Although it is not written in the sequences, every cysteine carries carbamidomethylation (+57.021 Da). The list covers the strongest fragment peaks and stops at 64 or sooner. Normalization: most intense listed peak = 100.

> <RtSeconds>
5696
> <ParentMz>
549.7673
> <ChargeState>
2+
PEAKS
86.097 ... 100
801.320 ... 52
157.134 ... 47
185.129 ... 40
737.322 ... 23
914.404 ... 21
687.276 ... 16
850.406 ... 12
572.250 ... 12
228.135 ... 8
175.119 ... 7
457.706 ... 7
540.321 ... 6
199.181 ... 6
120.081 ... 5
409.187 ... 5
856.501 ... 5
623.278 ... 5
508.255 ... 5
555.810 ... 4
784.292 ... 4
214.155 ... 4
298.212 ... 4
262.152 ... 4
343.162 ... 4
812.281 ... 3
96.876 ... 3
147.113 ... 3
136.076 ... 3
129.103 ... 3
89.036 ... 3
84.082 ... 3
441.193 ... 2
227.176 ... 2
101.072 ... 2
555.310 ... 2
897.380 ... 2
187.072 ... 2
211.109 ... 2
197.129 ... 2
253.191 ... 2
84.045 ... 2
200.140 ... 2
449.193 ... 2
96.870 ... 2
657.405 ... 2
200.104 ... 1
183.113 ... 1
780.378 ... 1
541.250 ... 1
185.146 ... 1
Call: ALINDYM(+15.99)SR
Confidence in the match: almost certain, 99%
Mods: oxidation on M7
Calculated mass: 1097.5175 Da
Precursor error: +2.3 ppm
Explained intensity: 85%
Bond coverage: 7 of 8
Measured neutral mass: 1097.520 Da
Annotated peaks: 86.097 Imm-L/I, 136.076 Imm-Y, 157.134 a(2), 175.119 y(1), 185.129 b(2), 199.181 LI-28 internal, 200.140 IN-28 internal, 227.176 LI internal, 228.135 IN internal, 262.152 y(2), 298.212 b(3), 343.162 IND internal, 409.187 y(3), 449.193 y(7)-17^2, 457.706 y(7)^2, 508.255 y(4)-64, 541.250 prec-17^2, 572.250 y(4), 623.278 y(5)-64, 687.276 y(5), 737.322 y(6)-64, 784.292 y(6)-17, 801.320 y(6), 850.406 y(7)-64, 897.380 y(7)-17, 914.404 y(7)

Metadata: Recorded for this sample: organism: Synechococcus; treatment: cyanophage infection. Protease for the digest: trypsin. Fragmentation by HCD; spectra measured on Q Exactive.